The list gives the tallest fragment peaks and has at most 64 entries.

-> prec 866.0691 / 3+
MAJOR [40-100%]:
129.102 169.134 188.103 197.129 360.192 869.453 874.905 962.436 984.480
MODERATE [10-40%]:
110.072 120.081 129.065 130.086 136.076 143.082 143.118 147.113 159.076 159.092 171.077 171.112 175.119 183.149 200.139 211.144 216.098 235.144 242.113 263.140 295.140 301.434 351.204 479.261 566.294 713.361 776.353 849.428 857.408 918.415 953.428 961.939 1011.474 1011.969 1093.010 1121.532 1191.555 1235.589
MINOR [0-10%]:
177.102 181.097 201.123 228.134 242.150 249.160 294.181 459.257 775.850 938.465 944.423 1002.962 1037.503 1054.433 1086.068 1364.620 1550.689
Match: NTPVYVSSPTWENHN[+0.9840]GVFSGAGFK
Match confidence: fairly high, 90%
Formula: C118H166N30O37
Calculated monoisotopic mass: 2595.2030 Da
Explained intensity: 77%
Bond coverage: 18 of 23
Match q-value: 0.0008
Order taken from the database: N1-T2, P3-V4, P9-T10, G16-V17, G20-A21
Identified fragments: 110.07 (immonium H), 120.08 (immonium F), 129.07 (internal GA), 129.10 (y(1)-H2O+), 130.09 (y(1)-NH3+), 136.08 (immonium Y), 147.11 (y(1)+), 159.09 (immonium W), 169.13 (internal PV-CO), 188.10 (a(2)+), 197.13 (internal PV), 216.10 (b(2)+), 235.14 (internal VY-CO), 263.14 (internal VY), 294.18 (y(2)+), 295.14 (b(3)-H2O+), 351.20 (y(3)+), 360.19 (internal PVY), 459.26 (internal PVYV), 479.26 (y(5)+), 566.29 (y(6)+), 713.36 (y(7)+), 775.85 (y(14)++), 776.35 (y(14)++ M+1), 869.45 (y(9)+), 874.91 (y(16)++), 918.42 (y(17)++), 953.43 (y(18)-NH3++), 961.94 (y(18)++), 962.44 (y(18)++ M+1), 984.48 (y(10)+), 1002.96 (y(19)-NH3++), 1011.47 (y(19)++), 1011.97 (y(19)++ M+1), 1093.01 (y(20)++), 1121.53 (y(11)+), 1235.59 (y(12)+), 1364.62 (y(13)+), 1550.69 (y(14)+)

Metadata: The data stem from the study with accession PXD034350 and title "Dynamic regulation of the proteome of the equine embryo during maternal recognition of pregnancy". Material from Equus caballus was analysed. Recorded for this sample: material: embryo (conceptus). enzyme=trypsin. How were the spectra acquired? On Q Exactive HF, using HCD.